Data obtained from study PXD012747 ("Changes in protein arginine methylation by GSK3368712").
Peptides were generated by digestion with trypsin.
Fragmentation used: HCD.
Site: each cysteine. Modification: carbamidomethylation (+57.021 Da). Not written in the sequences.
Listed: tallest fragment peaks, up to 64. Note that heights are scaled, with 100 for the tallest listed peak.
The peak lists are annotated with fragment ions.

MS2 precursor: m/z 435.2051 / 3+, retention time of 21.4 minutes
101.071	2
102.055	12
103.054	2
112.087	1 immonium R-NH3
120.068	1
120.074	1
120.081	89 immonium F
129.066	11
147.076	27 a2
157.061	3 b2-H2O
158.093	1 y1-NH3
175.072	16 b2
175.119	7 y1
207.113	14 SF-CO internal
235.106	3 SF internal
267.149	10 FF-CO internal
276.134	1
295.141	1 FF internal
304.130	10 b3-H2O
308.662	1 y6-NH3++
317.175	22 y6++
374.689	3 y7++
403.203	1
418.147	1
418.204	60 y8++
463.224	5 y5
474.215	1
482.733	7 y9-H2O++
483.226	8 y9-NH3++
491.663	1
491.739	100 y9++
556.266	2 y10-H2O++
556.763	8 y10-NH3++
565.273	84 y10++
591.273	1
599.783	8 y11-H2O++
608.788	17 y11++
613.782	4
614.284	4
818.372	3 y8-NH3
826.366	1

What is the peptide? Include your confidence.
  SSFFSDR(me)GSGSR (secure)

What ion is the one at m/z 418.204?
The signal at m/z 418.204 corresponds to y8++, namely the last 8 residues (SDRGSGSR), charge 2+.

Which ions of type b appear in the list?
b2.

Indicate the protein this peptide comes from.
ATP-dependent RNA helicase DDX3X (DDX3X, O00571), residues 82 to 93.